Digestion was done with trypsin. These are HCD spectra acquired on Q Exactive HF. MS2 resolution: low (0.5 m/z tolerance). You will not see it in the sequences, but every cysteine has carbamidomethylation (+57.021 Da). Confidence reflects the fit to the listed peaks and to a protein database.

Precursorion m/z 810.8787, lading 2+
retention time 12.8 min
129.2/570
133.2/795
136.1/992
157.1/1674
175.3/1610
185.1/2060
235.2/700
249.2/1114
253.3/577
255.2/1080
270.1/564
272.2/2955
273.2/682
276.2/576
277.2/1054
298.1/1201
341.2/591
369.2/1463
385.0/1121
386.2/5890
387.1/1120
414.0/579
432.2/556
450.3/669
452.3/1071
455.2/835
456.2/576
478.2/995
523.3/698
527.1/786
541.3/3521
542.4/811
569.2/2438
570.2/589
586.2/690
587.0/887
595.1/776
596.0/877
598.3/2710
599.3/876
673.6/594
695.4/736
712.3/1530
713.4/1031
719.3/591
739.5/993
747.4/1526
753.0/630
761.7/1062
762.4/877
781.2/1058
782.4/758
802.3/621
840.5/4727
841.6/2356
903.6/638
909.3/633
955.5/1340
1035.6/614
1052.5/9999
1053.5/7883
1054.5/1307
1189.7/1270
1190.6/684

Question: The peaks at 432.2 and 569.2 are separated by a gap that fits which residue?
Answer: Taking the difference yields 137.0, in agreement with histidine (H), residue mass 137.1.

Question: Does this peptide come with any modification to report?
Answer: No modification to report.

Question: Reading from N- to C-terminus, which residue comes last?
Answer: R, that is, arginine.

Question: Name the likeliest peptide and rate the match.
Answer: ALSCHPDKNPDNPR (confident)

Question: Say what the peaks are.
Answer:
a2 or y1-H2O 157.1
y1 175.3
b2 185.1
y2-NH3 or b3-NH3 255.2
y2 or b3 272.2
y3-NH3 369.2
y3 386.2
y3 13C 387.1
b4-H2O 414.0
b4 432.2
b8++ 455.2
y8++ 478.2
a5 541.3
b5 569.2
b5 13C 570.2
y5 598.3
y5 13C 599.3
y6-NH3 695.4
y6 712.3
b7 781.2
y7 840.5
y7 13C 841.6
b8 909.3
y8 955.5
y9-NH3 1035.6
y9 1052.5
y9 13C 1053.5
y10 1189.7
y10 13C 1190.6

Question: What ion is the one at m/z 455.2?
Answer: What appears at m/z 455.2 is b8++, namely the first 8 residues (ALSCHPDK), charge 2+.

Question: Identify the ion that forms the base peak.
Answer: m/z 1052.5: y9, the last 9 residues (PDKNPDNPR), charge 1+.

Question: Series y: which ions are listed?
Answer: y1, y3, y5, y6, y7, y8, y9 and y10.

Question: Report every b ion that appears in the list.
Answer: b2, b4, b5, b7 and b8.